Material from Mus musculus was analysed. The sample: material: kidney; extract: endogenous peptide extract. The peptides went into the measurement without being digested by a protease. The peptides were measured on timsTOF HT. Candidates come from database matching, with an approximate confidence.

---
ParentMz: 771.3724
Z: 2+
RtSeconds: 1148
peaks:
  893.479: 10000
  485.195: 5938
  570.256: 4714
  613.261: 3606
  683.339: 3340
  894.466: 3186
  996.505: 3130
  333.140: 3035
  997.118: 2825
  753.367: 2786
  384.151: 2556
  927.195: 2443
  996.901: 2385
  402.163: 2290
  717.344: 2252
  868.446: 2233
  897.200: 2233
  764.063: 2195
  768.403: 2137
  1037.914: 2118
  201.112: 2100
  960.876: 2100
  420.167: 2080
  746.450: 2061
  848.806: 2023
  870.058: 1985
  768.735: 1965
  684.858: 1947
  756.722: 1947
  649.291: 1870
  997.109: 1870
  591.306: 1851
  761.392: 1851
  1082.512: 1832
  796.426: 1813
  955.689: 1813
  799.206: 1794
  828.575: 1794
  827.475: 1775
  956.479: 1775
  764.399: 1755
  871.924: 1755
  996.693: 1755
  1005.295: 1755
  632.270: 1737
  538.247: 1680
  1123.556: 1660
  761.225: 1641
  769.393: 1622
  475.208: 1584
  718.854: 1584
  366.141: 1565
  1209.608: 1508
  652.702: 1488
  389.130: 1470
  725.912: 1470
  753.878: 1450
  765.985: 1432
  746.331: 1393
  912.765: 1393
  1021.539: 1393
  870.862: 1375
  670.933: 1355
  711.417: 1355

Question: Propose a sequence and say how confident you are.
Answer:
  SSASSTQPLLVHEDA (near certain, 99%)

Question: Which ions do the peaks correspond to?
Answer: y5 (570.256), y6 (683.339), y7 (796.426), y8 (893.479), y9 (1021.539), y11 (1209.608), b4 (333.140), b5 (420.167), b7 (649.291), b8 (746.331), y14-H2O++ (718.854), b5-H2O (402.163)

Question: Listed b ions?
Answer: b4, b5, b7 and b8.

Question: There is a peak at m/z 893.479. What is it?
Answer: Assignment for m/z 893.479: y8, i.e. the last 8 residues (PLLVHEDA), charge 1+.